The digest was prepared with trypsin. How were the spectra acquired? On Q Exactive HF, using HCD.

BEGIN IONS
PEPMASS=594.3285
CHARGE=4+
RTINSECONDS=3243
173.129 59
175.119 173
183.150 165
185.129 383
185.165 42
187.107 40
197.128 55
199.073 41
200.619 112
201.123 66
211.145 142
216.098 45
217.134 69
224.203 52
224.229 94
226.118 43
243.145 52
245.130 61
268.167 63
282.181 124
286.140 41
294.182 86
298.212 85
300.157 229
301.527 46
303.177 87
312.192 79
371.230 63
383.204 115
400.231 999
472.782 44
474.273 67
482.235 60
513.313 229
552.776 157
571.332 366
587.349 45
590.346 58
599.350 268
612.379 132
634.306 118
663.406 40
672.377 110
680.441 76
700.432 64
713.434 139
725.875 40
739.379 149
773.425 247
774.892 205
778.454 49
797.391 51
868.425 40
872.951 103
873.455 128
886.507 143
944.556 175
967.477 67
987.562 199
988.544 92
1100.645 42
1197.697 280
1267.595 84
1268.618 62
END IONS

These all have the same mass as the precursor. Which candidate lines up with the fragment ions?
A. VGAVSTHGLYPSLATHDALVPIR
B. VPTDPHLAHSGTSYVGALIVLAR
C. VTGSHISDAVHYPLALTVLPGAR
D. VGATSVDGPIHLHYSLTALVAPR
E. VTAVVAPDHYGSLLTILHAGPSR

Candidate C. b and y ions that find a matching peak: 1 for A, 2 for B, 17 for C, 1 for D and 3 for E.

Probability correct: 99%
Identified fragments: 173.129 (a2), 175.119 (y1), 183.150 (PL-CO internal), 200.619 (y4++), 201.123 (b2), 211.145 (PL internal), 226.118 (PGA internal), 268.167 (LPG internal), 282.181 (PLA internal), 286.140 (DAV internal), 303.177 (y3), 383.204 (y4-NH3), 400.231 (y4), 482.235 (b5), 513.313 (y5), 552.776 (b11++), 612.379 (y6), 634.306 (b12++), 713.434 (y7), 739.379 (b14++), 774.892 (b15++), 797.391 (b8), 868.425 (b9), 872.951 (b17-H2O++), 873.455 (b17-H2O++ 13C), 967.477 (b10), 1267.595 (b12)
Further peaks fit a co-eluting peptide: ALLADVPLTLTTPGGGKR, 3+, precursor 594.02. Ions: 185.129 (b2), 298.212 (b3), 571.332 (y6), 672.377 (y7), 773.425 (y8), 886.507 (y9), 987.562 (y10), 1100.645 (y11), 1197.697 (y12)